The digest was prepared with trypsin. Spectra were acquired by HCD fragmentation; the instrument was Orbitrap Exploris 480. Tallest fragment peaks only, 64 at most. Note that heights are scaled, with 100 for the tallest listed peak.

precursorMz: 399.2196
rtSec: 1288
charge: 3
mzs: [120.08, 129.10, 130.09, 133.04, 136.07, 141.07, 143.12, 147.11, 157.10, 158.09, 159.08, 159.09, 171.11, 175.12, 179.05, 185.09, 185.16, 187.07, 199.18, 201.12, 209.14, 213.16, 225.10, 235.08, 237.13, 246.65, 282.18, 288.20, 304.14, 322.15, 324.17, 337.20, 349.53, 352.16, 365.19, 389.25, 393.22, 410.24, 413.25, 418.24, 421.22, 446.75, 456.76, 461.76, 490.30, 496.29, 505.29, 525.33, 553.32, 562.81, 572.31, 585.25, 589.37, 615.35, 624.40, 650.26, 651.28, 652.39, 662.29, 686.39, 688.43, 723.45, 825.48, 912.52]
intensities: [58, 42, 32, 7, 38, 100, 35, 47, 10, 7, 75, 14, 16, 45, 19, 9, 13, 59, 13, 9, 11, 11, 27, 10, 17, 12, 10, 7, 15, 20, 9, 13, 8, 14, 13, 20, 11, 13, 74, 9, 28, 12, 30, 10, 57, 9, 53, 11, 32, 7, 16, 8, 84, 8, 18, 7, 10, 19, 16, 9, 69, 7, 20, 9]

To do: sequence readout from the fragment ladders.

Precursor m/z 399.2196 at 3+ works out to 1194.637 Da neutral mass.

We read the y series from the C-terminus, starting from water plus a proton (19.018):
y1 175.12: +156.10 = R
y2 288.20: +113.08 = L/I
y3 389.25: +101.05 = T
y4 490.30: +101.05 = T
y5 589.37: +99.07 = V
y6 688.43: +99.06 = V
y7 825.48: +137.05 = H
y8 912.52: +87.04 = S
The gap from the last y ion to the whole peptide (MH+) is 283.12, which corresponds to a gap that may be P + W (this step gives no order)

Reading, N- to C-terminus: [283.12]SHVVTTLR (unresolved stretches are given as masses). Read L as L or I.

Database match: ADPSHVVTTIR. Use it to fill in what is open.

The gap of 283.12 is ADP, calculated 283.117.
Total: 1194.636 Da calculated, 1194.637 Da from the precursor.

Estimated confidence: almost certain, 99%
Peaks accounted for: 157.10 = int PS-28, 158.09 = y1-17, 159.08 = a2, 175.12 = y1, 185.09 = int PS, 187.07 = b2, 201.12 = int VT, 209.14 = int HV-28, 225.10 = int SH, 237.13 = int HV, 288.20 = y2, 304.14 = int PSH-18, 322.15 = int PSH, 324.17 = int SHV, 337.20 = y9(3+), 389.25 = y3, 413.25 = y7(2+), 421.22 = int PSHV, 456.76 = y8(2+), 490.30 = y4, 496.29 = y9-18(2+), 505.29 = y9(2+), 562.81 = y10(2+), 589.37 = y5, 688.43 = y6, 825.48 = y7, 912.52 = y8